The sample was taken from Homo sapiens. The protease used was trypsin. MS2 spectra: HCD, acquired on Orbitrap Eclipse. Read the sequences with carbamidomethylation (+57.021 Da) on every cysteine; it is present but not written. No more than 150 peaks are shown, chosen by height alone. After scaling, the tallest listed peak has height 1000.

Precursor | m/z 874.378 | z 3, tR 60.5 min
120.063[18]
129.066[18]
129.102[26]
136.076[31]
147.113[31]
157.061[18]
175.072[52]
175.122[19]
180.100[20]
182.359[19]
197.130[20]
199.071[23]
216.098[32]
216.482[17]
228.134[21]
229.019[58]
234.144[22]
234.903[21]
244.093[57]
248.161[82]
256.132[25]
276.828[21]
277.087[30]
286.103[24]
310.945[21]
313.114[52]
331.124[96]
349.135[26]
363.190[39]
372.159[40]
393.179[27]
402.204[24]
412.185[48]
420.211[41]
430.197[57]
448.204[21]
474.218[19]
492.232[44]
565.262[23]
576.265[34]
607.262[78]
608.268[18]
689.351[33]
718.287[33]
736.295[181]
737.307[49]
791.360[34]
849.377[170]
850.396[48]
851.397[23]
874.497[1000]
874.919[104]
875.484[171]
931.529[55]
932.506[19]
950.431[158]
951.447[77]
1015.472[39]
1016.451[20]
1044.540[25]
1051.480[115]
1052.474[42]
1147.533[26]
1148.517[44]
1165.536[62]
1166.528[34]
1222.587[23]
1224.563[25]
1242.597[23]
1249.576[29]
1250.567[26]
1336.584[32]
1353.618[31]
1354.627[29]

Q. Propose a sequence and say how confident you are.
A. SSSSVQLM(ox)ESSESTNTTIEDEDTK, almost certain, 99%

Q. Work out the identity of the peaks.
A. 147.113 y1, 248.161 y2, 363.190 y3, 492.232 y4, 607.262 y5, 736.295 y6, 849.377 y7, 950.431 y8, 1051.480 y9, 1165.536 y10, 1353.618 y12, 175.072 b2, 349.135 b4, 448.204 b5, 576.265 b6, 689.351 b7, 129.102 y1-H2O, 474.218 y4-H2O, 718.287 y6-H2O, 1147.533 y10-H2O, 1148.517 y10-NH3, 1336.584 y12-NH3, 157.061 b2-H2O, 244.093 b3-H2O, 331.124 b4-H2O, 430.197 b5-H2O, 420.211 a5, 216.098 int TN, 228.134 int VQ, 277.087 int M(ox)E, 608.268 y5 13C, 1052.474 y9 13C, 1354.627 y12 13C

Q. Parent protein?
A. Isoform B of Calcium/calmodulin-dependent protein kinase type II subunit alpha (CAMK2A, Q9UQM7-2), residues 332 to 355.